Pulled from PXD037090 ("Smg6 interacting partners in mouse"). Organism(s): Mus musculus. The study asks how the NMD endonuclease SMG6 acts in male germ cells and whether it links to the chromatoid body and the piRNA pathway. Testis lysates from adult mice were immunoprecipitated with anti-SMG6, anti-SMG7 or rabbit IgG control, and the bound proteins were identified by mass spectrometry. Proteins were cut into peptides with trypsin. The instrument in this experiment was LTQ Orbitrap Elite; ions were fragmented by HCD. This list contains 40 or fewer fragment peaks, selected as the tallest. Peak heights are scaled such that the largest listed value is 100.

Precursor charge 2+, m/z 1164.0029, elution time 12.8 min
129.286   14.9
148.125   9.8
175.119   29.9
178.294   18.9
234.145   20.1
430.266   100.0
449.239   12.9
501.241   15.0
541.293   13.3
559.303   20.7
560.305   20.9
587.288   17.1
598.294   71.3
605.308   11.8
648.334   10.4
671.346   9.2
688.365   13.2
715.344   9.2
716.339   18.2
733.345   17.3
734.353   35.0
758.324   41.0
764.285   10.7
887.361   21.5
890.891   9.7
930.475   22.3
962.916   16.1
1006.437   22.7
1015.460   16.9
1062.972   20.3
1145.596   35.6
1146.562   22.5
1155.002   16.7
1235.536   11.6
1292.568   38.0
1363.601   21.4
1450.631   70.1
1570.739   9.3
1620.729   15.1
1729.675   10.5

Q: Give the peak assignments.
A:
175.119: y1+ +R
501.241: y4+ +PND
598.294: y5+ +P
758.324: y6+ +C[Carbamidomethyl]
887.361: y7+ +E
1015.460: y8+ +K
1235.536: y10+ +GY
1292.568: y11+ +G
1363.601: y12+ +A
1450.631: y13+ +S
1620.729: y15+ +GI
890.891: y16++ +C[Carbamidomethyl]
962.916: y18++ +GS
1006.437: y19++ +S
1062.972: y20++ +I
764.285: b8+
1155.002: prec-H2O++

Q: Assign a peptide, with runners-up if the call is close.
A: SDISGSC[Carbamidomethyl]GISAGGYKEC[Carbamidomethyl]PPNDR
Confidence: 0.99
Close rivals: nothing close

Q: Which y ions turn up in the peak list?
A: y1, y4, y5, y6, y7, y8, y10, y11, y12, y13, y15, y16, y18, y19 and y20.

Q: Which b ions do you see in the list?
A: b8.